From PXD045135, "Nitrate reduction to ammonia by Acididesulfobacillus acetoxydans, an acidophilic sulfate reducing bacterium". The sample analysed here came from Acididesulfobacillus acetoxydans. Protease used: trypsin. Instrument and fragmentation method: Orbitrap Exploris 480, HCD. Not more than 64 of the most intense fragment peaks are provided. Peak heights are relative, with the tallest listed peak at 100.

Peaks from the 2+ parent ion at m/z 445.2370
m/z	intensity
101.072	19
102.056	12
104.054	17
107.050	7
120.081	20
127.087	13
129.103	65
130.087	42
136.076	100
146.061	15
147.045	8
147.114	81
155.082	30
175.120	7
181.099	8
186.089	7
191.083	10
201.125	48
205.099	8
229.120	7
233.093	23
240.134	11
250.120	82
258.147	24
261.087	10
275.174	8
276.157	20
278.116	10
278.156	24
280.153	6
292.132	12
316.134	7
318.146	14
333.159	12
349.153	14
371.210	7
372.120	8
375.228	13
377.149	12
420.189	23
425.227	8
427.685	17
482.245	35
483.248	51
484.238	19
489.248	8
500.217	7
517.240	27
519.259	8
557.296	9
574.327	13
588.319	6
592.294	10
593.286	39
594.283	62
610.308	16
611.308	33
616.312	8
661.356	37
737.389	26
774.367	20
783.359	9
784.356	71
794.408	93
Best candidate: DLGSLEAGK (0.90)
PTMs: none | Calculated mass: 888.4553 Da | Error: +4.7 ppm | Explained intensity: 22% | Bonds covered: 3 of 8 | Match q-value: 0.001 | Protein's organism: Acididesulfobacillus acetoxydans | Order not shown by the fragments: D1-L2, G3-E6, A7-G8
Explained peaks:
imm. E: 102.056
y1-H2O: 129.103
y1-NH3: 130.087
y1: 147.114
a2: 201.125
b2: 229.120
a3: 258.147
y3: 275.174
y7: 661.356